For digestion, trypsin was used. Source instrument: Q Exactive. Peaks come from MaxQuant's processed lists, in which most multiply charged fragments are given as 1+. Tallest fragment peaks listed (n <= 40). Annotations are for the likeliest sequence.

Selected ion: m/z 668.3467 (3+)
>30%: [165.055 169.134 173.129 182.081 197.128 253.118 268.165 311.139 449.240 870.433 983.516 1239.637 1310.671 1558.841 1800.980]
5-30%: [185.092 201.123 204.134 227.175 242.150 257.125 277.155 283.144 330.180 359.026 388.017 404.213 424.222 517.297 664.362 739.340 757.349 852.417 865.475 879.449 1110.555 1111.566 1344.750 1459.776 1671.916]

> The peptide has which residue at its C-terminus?
Tyrosine, i.e. Y.

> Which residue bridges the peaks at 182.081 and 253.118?
A difference of 71.037 is observed; it matches alanine (A), residue mass 71.037.

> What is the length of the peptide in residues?
It contains 20 residues.

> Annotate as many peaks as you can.
m/z 182.08: y1 +Y
m/z 253.12: y2 +A
m/z 449.24: y4 +PV
m/z 201.12: b2 +TV
m/z 757.35: b9
m/z 870.43: b10 +I
m/z 983.52: b11 +L
m/z 1111.57: b12 +Q
m/z 1239.64: b13 +Q
m/z 1310.67: b14 +A
m/z 739.34: b9-H2O
m/z 852.42: b10-H2O
m/z 173.13: a2
m/z 169.13: int. PV-CO
m/z 197.13: int. PV
m/z 227.18: int. IL
m/z 242.15: int. LQ
m/z 257.13: int. QQ
m/z 268.17: int. PVA

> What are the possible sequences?
* TVGGGQGAEILQQAMLPVAY (confident, 99%)

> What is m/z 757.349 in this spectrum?
The ion b9 gives the peak at m/z 757.349; it corresponds to the first 9 residues (TVGGGQGAE), charge 1+.

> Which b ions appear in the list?
b2, b9, b10, b11, b12, b13 and b14.

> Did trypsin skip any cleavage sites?
Count: 0.